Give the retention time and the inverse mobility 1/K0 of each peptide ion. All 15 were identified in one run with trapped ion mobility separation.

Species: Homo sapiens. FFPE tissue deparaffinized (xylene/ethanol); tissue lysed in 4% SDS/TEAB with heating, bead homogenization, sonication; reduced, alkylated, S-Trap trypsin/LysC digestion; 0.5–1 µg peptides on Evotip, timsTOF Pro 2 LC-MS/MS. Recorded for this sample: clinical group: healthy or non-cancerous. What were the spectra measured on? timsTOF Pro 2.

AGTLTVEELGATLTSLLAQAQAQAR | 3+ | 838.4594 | 86.5 min | 1.118
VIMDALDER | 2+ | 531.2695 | 35.8 min | 0.864
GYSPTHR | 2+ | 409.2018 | 3.7 min | 0.747
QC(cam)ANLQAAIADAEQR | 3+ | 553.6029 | 48.3 min | 0.872
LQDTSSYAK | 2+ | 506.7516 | 7.6 min | 0.857
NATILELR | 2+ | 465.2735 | 38.5 min | 0.819
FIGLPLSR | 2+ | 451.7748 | 52.6 min | 0.811
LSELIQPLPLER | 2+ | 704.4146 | 60.7 min | 0.980
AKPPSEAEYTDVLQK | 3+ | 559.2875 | 28.2 min | 0.776
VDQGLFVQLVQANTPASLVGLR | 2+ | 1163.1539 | 84.8 min | 1.285
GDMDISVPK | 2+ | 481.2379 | 29.8 min | 0.809
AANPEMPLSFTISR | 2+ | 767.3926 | 59.9 min | 1.022
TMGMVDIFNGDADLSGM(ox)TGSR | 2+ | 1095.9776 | 68.1 min | 1.200
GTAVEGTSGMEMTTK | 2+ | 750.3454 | 20.7 min | 0.983
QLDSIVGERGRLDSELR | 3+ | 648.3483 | 38.0 min | 0.924